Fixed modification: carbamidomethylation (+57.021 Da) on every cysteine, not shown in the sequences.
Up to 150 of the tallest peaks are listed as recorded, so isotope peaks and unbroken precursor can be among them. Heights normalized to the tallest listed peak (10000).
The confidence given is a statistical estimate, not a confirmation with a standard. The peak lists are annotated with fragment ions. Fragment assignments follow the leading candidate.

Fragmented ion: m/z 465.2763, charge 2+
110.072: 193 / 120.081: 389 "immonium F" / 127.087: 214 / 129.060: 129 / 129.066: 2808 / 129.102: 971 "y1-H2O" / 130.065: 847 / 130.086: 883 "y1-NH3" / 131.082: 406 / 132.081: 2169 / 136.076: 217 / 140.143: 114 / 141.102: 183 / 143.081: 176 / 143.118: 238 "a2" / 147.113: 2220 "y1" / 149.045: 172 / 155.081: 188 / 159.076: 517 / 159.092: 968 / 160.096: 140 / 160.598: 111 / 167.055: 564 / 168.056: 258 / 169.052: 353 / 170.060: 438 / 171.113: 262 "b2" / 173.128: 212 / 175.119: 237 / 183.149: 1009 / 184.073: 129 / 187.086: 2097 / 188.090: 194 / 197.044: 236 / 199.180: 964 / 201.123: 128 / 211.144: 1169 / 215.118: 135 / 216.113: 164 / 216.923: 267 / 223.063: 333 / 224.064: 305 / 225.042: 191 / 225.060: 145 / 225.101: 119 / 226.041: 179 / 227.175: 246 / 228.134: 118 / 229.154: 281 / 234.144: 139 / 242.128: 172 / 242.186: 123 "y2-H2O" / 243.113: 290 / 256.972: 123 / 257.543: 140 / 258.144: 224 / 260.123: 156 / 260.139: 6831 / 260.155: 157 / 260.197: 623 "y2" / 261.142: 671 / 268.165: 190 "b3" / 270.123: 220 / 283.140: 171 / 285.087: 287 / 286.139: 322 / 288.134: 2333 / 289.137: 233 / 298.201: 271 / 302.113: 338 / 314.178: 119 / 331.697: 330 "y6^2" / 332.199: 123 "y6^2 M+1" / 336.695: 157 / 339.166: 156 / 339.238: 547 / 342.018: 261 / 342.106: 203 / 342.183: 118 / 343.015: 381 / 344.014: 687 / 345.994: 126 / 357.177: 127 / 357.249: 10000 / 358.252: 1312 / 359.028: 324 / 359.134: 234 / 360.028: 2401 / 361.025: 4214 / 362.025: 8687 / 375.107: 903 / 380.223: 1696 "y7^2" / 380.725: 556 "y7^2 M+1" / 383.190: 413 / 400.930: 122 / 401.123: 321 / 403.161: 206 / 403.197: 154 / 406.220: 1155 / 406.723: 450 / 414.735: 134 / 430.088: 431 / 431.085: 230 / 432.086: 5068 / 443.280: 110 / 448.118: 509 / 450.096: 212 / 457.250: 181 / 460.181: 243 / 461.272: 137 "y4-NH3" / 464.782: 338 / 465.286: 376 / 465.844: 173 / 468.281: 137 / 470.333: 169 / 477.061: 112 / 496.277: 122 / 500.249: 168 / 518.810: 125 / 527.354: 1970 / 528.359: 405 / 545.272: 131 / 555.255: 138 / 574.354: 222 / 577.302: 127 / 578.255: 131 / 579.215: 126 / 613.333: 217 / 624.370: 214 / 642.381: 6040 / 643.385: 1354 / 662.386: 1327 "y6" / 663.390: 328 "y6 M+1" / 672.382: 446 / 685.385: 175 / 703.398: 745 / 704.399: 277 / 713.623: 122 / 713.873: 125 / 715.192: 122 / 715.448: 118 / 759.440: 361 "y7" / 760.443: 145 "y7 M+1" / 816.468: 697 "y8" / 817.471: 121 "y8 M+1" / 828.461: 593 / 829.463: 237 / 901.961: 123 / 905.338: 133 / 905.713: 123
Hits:
- LGPPSAFLK | very likely
Modifications: none
Formula: C45H72N10O11
Calculated mass: 928.5382 Da
Mass error: -0.2 ppm
Matched intensity: 12%
Backbone bonds with an ion: 5 of 8
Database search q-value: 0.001
Protein: Allantoicase (A0A0F7SUX7)
Order not shown by the fragments: P4-F7
Likely interfering peptide: TWDGIPLK (2+), giving b2 288.134, y3 357.249, b3 403.161, b4 460.181, y4 470.333, y5 527.354, y6 642.381, y7 828.461

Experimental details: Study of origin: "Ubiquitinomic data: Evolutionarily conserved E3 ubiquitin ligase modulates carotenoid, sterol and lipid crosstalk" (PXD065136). The specimen is from Phaffia rhodozyma. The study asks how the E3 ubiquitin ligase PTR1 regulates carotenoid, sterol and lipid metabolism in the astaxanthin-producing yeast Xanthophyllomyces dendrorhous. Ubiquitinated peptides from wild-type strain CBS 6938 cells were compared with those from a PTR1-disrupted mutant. Experimental condition: strain: CBS 6938; genotype: wild type; material: cells; time: 12 h culture; extract: K-ε-GG ubiquitin remnant peptide enrichment. Digested with trypsin. Spectra were recorded on Q Exactive HF-X using HCD fragmentation.